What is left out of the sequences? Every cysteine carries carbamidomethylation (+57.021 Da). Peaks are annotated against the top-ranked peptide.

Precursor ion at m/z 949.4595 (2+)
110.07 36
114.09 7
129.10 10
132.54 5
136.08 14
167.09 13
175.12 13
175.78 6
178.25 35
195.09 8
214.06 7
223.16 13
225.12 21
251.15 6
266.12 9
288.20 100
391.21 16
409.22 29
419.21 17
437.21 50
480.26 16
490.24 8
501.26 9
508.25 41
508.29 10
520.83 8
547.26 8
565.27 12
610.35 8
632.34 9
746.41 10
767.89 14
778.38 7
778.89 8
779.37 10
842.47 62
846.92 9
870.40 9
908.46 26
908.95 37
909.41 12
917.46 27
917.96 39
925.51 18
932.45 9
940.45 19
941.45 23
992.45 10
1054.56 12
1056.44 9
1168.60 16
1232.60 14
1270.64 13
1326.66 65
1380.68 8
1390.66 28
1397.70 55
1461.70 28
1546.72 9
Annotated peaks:
175.12 y_1 +R
288.20 y_2 +L
632.34 y_5 +QTD
842.47 y_7 +PL
1232.60 y_10 +NEM[Oxidation]
1390.66 y_12 +GT
1461.70 y_13 +A
437.21 b_4
508.25 b_5 +A
565.27 b_6 +G
909.41 b_9 +TNE
1056.44 b_10 +M[Oxidation]
925.51 y_8-CH4SO
1054.56 y_9-CH4SO
1168.60 y_10-CH4SO
1326.66 y_12-CH4SO
1397.70 y_13-CH4SO
870.40 y_16-NH3^2
225.12 b_2-H2O
419.21 b_4-H2O
490.24 b_5-H2O
547.26 b_6-H2O
1546.72 b_15-CH4SO
114.09 a_1
409.22 a_4
480.26 a_5
917.46 precursor-CH4SO^2
940.45 precursor-H2O^2
167.09 GH-CO internal
195.09 GH internal
266.12 GHA internal
110.07 immonium H
917.96 precursor-CH4SO^2 M+1
Best candidate: [Acetyl]-VTGHAGTNEM[Oxidation]PLQTDLR
Posterior probability: 85%
Error: +2.4 ppm
Explained intensity: 71%
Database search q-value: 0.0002
Precursor neutral mass: 1896.904 Da
Stretches of unproven order: V1-H4, N8-E9, P11-L12, Q13-D15

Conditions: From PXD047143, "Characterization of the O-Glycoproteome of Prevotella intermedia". Sample species: Prevotella intermedia ATCC 25611 = DSM 20706. Conditions of this sample: strain: ATCC 25611. Digest: trypsin. Run on Orbitrap Fusion Lumos.